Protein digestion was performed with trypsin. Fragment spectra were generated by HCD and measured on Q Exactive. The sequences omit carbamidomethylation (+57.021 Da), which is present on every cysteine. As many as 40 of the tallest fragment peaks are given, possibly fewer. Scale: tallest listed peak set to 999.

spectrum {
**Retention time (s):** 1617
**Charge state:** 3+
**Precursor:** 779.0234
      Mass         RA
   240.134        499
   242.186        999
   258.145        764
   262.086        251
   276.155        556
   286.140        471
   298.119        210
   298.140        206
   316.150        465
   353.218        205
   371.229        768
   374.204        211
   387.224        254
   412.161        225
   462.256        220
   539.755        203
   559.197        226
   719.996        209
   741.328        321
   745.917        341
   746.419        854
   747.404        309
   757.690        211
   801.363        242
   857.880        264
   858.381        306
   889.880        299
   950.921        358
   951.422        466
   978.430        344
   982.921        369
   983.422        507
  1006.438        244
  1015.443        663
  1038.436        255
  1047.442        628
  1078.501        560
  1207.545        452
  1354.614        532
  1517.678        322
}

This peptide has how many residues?
The peptide is 18 residues long.

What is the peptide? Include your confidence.
1. LKEWNM[Oxidation]YFESEDRESVEK	99%

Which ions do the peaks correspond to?
242.186 b(2)
258.145 y(2)-H2O
262.086 internal NM[Oxidation]
276.155 y(2)
298.140 internal ESV-H2O
316.150 internal ESV
353.218 b(3)-H2O
371.229 b(3)
374.204 y(6)^2+
462.256 y(4)
539.755 y(9)^2+
741.328 y(17)^3+
747.404 y(6)
757.690 parent-CH4SO^3+
801.363 b(6)-NH3
857.880 y(14)-CH4SO^2+
858.381 y(14)-CH4SO^2+ isotope
889.880 y(14)^2+
950.921 y(15)-CH4SO^2+
951.422 y(15)-CH4SO^2+ isotope
982.921 y(15)^2+
983.422 y(15)^2+ isotope
1015.443 y(16)-CH4SO^2+
1038.436 y(16)-H2O^2+
1047.442 y(16)^2+
1078.501 y(9)
1207.545 y(10)
1354.614 y(11)
1517.678 y(12)